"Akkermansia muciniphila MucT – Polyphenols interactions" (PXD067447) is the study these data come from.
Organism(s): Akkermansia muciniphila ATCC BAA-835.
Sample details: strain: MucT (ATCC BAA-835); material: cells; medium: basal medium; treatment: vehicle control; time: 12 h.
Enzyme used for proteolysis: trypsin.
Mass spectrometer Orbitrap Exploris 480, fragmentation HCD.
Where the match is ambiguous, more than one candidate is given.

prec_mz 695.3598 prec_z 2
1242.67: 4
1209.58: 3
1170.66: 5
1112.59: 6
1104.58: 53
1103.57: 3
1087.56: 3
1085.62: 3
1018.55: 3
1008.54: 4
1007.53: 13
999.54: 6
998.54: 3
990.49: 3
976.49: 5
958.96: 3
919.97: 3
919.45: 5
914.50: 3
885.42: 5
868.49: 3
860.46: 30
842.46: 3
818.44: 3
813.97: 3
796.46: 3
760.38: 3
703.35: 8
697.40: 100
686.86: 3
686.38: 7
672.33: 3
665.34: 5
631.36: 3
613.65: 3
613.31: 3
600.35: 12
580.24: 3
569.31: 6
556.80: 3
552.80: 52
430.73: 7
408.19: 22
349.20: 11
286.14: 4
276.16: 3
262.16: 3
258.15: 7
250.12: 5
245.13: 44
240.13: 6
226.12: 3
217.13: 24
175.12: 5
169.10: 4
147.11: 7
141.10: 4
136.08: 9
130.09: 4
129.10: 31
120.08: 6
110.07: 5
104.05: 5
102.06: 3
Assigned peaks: 147.11 (y1+), 600.35 (y5+), 697.40 (y6+), 349.20 (y6++), 860.46 (y7+), 430.73 (y7++), 1007.53 (y8+), 1104.58 (y9+), 552.80 (y9++), 286.14 (b3+), 129.10 (y1-H2O+), 130.09 (y1-NH3+), 842.46 (y7-H2O+), 1087.56 (y9-NH3+), 258.15 (a3+), 141.10 (internal PA-CO), 169.10 (internal PA), 217.13 (internal PF-CO), 245.13 (internal PF), 408.19 (internal PFY), 102.06 (immonium E), 120.08 (immonium F), 136.08 (immonium Y)
Leading candidate: DGIPFYPPAERK - 95%
Intensity explained: 74%